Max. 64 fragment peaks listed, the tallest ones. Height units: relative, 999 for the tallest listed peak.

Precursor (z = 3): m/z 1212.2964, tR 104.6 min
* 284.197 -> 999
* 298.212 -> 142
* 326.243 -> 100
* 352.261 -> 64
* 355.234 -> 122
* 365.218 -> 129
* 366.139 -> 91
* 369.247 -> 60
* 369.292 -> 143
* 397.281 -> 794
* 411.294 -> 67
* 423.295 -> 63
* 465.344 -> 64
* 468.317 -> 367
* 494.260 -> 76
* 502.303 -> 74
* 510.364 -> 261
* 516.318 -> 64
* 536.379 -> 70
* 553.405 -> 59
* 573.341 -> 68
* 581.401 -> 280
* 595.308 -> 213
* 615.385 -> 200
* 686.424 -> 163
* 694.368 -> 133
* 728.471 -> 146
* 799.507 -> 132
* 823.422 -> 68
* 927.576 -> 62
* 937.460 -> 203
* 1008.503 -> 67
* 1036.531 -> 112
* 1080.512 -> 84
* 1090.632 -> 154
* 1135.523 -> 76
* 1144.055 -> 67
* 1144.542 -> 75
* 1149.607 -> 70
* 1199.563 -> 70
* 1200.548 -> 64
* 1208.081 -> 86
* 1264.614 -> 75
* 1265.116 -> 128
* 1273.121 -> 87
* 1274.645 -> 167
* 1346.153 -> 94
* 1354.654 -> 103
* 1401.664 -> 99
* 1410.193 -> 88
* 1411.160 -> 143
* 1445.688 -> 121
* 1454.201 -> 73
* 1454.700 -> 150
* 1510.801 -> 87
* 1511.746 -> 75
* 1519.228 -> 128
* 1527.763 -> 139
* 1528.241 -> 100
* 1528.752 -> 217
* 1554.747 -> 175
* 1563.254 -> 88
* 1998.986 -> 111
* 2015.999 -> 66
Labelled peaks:
mz,ion
365.218,y3
494.260,y4
595.308,y5
694.368,y6
823.422,y7
937.460,y8
1036.531,y9
1149.607,y10
1354.654,y22 2+
1454.201,y24 2+
1527.763,y25 2+
1563.254,y26 2+
284.197,b3
397.281,b4
510.364,b5
581.401,b6
728.471,b7
799.507,b8
927.576,b9
1090.632,b10
1144.055,y19-NH3 2+
1208.081,y20-NH3 2+
1264.614,y21-NH3 2+
1346.153,y22-NH3 2+
1410.193,y23-NH3 2+
1445.688,y24-NH3 2+
1519.228,y25-NH3 2+
1554.747,y26-NH3 2+
553.405,a6
298.212,LIA internal
326.243,LVL internal
1265.116,y21-NH3 2+ iso1
1454.700,y24 2+ iso1
Ranked matches:
1. ALVLIAFAQYLQQC(+57.02)PFE(+14.02)DHVKLVNEVTEFAK (50%)
2. ALVLIAFAQYLQQC(+57.02)PFED(+14.02)HVKLVNEVTEFAK (25%)
3. ALVLIAFAQYLQQC(+57.02)PFEDHVK(+14.02)LVNEVTEFAK (10%)
The peaks do not settle the modification site.
Measured neutral mass: 3633.867 Da

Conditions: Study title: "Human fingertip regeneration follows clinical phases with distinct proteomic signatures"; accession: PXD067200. The sample was prepared from Homo sapiens. Conditions of this sample: material: wound fluid; clinical group: fingertip amputation wound; treatment: silicone finger cap. Proteins were subjected to digestion with trypsin. The instrument in this experiment was Q Exactive HF.